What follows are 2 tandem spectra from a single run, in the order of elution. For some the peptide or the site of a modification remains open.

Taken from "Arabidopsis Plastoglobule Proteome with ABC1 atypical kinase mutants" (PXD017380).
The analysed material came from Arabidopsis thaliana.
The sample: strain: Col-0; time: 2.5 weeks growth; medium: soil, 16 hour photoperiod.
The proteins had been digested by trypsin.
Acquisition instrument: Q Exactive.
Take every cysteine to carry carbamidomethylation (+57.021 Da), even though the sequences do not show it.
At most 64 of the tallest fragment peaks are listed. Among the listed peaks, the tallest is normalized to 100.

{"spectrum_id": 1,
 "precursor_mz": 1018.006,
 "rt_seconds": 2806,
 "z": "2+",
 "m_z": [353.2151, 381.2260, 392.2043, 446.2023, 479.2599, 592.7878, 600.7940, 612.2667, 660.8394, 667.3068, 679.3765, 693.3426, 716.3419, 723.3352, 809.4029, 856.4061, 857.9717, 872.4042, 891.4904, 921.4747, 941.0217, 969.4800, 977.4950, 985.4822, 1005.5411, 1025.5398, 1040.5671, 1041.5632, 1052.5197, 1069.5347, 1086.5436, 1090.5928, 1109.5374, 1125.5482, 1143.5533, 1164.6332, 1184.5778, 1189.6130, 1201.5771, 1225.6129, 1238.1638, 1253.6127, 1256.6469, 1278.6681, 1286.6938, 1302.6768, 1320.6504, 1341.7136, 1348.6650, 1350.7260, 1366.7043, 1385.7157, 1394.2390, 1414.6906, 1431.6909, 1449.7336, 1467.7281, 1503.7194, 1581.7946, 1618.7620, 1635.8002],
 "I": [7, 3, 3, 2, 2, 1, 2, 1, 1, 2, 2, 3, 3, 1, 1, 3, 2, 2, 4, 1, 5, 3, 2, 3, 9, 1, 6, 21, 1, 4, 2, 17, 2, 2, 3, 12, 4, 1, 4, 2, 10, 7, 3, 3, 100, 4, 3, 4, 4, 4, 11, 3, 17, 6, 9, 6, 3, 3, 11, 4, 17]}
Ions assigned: no assignments
Suggested sequence: unknown

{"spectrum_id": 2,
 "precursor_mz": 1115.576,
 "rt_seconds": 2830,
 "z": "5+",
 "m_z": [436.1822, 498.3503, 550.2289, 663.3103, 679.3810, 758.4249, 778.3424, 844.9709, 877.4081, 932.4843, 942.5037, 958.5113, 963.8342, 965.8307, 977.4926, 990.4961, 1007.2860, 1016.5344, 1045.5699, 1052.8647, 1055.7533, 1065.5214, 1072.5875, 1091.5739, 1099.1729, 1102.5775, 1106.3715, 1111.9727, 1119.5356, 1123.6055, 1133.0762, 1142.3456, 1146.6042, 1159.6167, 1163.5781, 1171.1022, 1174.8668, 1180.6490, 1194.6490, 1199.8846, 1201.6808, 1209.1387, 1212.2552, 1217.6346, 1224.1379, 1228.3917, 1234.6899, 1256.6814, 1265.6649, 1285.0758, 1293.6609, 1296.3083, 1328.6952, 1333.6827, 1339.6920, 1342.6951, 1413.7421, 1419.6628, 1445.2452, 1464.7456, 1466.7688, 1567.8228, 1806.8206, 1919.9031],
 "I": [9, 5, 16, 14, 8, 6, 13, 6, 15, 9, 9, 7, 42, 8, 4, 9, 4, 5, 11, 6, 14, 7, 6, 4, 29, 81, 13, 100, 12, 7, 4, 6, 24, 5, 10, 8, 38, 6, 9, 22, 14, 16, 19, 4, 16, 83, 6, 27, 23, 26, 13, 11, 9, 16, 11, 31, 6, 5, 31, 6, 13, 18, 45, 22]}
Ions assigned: no assignments
Suggested sequence: unknown